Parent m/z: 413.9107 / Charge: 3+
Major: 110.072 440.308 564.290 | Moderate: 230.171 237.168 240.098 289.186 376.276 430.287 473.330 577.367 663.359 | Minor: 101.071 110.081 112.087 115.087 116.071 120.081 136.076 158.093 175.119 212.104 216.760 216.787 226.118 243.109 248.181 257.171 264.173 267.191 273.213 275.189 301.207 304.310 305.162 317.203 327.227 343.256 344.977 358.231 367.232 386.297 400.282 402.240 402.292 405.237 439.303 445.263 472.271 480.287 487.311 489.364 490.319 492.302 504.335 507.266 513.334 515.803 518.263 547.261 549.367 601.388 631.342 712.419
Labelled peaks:
- y(1) +R, 175.119
- y(4) +GQF, 507.266
- y(5) +G, 564.290
- y(6) +V, 663.359
- b(1) +(tmt)-P, 327.227
- b(2) +L, 440.308
- b(3) +H, 577.367
- b(3)++, 289.186
- b(5)++ +VG, 367.232
- y(1)-NH3, 158.093
- y(2)-NH3, 305.162
- y(5)-NH3, 547.261
- b(5)-H2O++, 358.231
- a(3), 549.367
- internal GGQ, 243.109
- imm(Q), 101.071
- imm(H), 110.072
- imm(R-NH3), 112.087
- imm(F), 120.081
- intact tag, 230.171
Assignment: (tmt)-PLHVGGQFR (firm)
Mods: a TMT 6/10/11-plex tag on the N-terminus | Calculated monoisotopic mass: 1238.7087 Da | Precursor neutral mass: 1238.710 Da | Order taken from the database: G6-F8

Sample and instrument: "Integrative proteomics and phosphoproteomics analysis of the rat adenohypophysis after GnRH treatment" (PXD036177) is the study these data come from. The material is from Rattus norvegicus. Sample conditions: material: adenohypophysis; multiplexed conditions: negative control and GnRH (gonadorelin) treated. Digested with trypsin. The instrument was Q Exactive HF, and the fragmentation method was HCD.